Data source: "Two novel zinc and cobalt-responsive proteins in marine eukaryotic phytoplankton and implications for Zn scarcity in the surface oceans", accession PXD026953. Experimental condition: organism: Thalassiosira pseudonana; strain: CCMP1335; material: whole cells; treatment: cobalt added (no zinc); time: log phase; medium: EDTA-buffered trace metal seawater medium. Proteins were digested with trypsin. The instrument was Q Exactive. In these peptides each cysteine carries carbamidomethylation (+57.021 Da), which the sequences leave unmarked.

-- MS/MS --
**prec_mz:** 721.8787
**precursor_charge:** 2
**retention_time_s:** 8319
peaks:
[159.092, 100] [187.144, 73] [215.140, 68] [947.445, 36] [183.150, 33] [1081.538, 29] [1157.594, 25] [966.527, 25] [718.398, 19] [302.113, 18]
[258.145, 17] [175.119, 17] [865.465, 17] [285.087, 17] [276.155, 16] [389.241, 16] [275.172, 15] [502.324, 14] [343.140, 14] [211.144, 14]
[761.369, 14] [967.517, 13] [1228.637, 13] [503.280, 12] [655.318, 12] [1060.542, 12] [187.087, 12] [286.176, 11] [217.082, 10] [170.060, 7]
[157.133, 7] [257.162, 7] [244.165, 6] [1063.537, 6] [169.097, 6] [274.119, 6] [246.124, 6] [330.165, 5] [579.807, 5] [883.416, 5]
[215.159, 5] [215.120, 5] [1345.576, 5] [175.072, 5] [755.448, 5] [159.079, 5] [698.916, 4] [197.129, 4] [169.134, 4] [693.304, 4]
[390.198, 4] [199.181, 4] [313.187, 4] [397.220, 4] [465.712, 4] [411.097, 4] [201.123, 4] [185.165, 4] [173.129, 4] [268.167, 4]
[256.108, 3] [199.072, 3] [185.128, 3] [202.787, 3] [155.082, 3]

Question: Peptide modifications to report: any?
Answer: No, none to report.

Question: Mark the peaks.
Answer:
275.172 → y2
390.198 → y3
503.280 → y4
761.369 → y6
947.445 → y7
1060.542 → y8
1157.594 → y9
1228.637 → y10
215.140 → b2
286.176 → b3
257.162 → y2-H2O
258.145 → y2-NH3
465.712 → y7-NH3²⁺
197.129 → b2-H2O
268.167 → b3-H2O
187.144 → a2
157.133 → int LA-CO
169.097 → int AP
183.150 → int PI-CO
185.128 → int LA
211.144 → int PI
159.092 → Imm-W

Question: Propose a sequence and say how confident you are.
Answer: TLAPIWEELDQK [0.99]
Apparently also in the isolation window: SSWDTFSEILEK/2 at m/z 721.35, with b2 175.072, y2 276.155, y3 389.241, y4 502.324, y6 718.398, y7 865.465, y9 1081.538